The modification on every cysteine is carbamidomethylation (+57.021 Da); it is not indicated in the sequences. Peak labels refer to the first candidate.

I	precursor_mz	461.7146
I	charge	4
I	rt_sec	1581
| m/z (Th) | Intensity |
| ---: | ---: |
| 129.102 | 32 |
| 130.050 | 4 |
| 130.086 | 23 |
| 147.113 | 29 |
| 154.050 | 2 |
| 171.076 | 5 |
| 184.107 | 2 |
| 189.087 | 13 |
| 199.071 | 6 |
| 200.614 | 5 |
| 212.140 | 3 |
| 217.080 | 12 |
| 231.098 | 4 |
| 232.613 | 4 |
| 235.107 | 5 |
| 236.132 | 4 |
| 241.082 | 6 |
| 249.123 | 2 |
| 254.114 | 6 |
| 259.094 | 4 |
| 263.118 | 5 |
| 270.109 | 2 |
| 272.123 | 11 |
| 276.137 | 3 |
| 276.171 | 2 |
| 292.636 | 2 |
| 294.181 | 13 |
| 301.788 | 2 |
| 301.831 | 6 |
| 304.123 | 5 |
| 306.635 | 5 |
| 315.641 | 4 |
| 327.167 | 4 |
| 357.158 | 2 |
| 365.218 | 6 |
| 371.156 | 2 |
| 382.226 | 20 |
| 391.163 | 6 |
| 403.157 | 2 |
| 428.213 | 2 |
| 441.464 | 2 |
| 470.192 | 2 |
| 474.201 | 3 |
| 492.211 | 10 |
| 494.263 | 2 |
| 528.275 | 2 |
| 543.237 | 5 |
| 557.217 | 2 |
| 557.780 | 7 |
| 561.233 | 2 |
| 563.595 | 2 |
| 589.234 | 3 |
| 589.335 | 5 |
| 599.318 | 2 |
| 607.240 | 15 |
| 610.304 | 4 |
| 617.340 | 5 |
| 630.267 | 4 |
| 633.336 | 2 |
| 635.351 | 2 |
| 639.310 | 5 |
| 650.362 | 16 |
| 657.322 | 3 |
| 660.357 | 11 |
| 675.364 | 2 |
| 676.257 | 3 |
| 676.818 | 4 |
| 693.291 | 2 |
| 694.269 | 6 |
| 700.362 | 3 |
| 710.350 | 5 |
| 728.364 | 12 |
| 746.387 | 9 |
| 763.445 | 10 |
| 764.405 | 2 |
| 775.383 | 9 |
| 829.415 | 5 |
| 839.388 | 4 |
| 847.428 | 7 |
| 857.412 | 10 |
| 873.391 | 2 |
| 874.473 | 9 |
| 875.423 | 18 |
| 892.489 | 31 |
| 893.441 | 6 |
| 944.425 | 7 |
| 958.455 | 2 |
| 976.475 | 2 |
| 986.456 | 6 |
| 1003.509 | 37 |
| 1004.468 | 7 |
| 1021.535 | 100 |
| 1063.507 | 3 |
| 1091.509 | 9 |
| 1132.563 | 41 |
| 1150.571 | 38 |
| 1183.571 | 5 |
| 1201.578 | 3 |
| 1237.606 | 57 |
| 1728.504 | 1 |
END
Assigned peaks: 147.113 -> y1; 294.181 -> y2; 365.218 -> y3; 494.263 -> y4; 650.362 -> y5; 763.445 -> y6; 382.226 -> y6 2+; 892.489 -> y7; 1021.535 -> y8; 1150.571 -> y9; 1237.606 -> y10; 676.818 -> y11 2+; 276.137 -> b2; 391.163 -> b3; 492.211 -> b4; 607.240 -> b5; 304.123 -> b5 2+; 694.269 -> b6; 129.102 -> y1-H2O; 130.086 -> y1-NH3; 276.171 -> y2-H2O; 633.336 -> y5-NH3; 874.473 -> y7-H2O; 1132.563 -> y9-H2O; 610.304 -> y10-H2O 2+; 212.140 -> b2-CH4SO; 327.167 -> b3-CH4SO; 428.213 -> b4-CH4SO; 474.201 -> b4-H2O; 543.237 -> b5-CH4SO; 589.234 -> b5-H2O; 676.257 -> b6-H2O; 403.157 -> b7-H2O 2+; 189.087 -> internal DT-CO; 199.071 -> internal DT-H2O; 217.080 -> internal DT; 231.098 -> internal EE-CO; 241.082 -> internal EE-H2O; 259.094 -> internal EE; 528.275 -> internal EEIR
Candidate: M(ox)KDTDSEEEIREAFK
Conf.: near certain
Monoisotopic mass: 1842.8306 Da | Precursor mass error: -0.7 ppm | Matched intensity: 64% | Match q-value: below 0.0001 | Protein: Calmodulin (SMACR_04466, A0A8S8ZUQ1) | Protein positions: 77-91 | Organism: Sordaria macrospora | Neutral mass: 1842.829 Da

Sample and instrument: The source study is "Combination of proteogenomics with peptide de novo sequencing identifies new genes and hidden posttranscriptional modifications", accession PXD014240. The biological source of the sample is Sordaria macrospora. Sample details: strain: R19027 (wild type); genotype: wild type; genome: PRJNA391581; material: mycelium; time: 7 days; medium: BMM liquid medium; method: trypsin digestion, pH 8. Proteins were proteolysed with trypsin.